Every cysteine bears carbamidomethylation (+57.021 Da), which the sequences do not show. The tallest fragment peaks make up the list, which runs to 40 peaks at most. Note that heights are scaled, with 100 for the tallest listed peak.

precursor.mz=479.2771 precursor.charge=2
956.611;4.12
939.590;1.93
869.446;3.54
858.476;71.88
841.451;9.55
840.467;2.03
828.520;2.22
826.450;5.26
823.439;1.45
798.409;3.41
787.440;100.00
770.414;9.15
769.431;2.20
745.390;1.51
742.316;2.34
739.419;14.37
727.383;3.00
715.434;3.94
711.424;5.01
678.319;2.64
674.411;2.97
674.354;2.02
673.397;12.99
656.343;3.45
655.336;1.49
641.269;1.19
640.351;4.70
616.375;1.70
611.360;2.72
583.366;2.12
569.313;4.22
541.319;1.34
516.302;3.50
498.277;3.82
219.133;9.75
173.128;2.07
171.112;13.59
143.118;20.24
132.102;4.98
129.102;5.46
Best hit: VANGRIQSL (95%); else VAGNRLQSL (5%)
The fragments do not clearly separate these candidates.
Modified residues: none
Calculated monoisotopic mass: 956.5403 Da
Bond coverage: 8 of 8
Protein: TBC1 domain family member 1 (TBC1D1, Q86TI0)
Protein positions: 1103-1111
Residues whose order the peaks leave open: none
Explained peaks for the leading candidate: 787.440 [y7], 858.476 [y8], 143.118 [a2], 739.419 [b7], 171.112 [b2], 673.397 [y6], 219.133 [y2], 841.451 [y8-17], 770.414 [y7-17], 826.450 [b8], 711.424 [a7], 132.102 [y1], 498.277 [b5], 611.360 [b6], 769.431 [y7-18], 583.366 [a6], 840.467 [y8-18], 616.375 [y5]

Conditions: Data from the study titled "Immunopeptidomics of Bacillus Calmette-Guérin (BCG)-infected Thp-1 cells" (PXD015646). The sample: organism: Homo sapiens infected with Mycobacterium bovis BCG; strain: THP-1; material: macrophage-like cells (PMA-differentiated); treatment: infection with BCG-GFP; extract: HLA class I-bound peptides (W6/32 immunoprecipitation); fraction: pooled odd HPLC fractions. No enzymatic digestion preceded the measurement of these peptides. Spectra from Orbitrap Fusion Lumos.